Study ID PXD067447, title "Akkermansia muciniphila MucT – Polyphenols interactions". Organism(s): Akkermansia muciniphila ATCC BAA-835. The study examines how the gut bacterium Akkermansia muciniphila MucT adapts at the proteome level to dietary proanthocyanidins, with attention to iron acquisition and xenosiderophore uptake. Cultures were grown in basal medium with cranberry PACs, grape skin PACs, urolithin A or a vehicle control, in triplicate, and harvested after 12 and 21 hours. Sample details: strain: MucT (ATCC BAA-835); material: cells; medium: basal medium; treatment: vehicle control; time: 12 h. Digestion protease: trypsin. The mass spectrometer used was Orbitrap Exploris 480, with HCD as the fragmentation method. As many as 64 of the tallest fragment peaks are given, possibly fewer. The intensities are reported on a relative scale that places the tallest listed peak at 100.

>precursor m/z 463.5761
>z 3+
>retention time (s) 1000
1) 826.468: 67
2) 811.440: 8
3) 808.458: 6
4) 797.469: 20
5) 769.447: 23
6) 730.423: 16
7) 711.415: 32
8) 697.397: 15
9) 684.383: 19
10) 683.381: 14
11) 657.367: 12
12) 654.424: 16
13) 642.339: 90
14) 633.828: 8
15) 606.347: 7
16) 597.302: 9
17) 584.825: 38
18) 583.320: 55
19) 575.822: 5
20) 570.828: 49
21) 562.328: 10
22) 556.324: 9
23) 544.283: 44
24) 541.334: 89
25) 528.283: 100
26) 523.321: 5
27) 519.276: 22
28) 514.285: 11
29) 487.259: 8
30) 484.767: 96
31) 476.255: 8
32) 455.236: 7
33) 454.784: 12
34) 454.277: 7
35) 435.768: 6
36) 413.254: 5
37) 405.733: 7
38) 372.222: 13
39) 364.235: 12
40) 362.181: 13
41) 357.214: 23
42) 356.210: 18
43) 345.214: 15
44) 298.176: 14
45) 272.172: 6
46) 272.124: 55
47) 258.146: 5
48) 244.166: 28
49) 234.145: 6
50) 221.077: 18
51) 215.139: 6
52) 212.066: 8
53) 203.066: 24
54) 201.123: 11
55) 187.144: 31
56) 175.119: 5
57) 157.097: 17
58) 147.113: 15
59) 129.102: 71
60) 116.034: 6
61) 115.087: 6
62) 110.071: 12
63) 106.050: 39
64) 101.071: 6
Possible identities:
- RINREAIDSLDS, 90%
PTMs: none; Precursor mass error: +0.7 ppm; Intensity explained: 31%; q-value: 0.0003; From protein: ATP synthase subunit b (atpF, B2UNX8); Position in protein: 164-175; Protein's organism: Akkermansia muciniphila; Neutral mass: 1387.706 Da; Residues whose order the peaks leave open: R1-D8
Peak annotations: 106.05 (y1), 203.07 (y2-H2O), 221.08 (y2), 476.26 (b8-NH3 2+), 484.77 (b8 2+), 519.28 (b9-H2O 2+), 528.28 (b9 2+), 575.82 (b10-H2O 2+), 584.83 (b10 2+), 633.83 (b11-NH3 2+), 642.34 (b11 2+)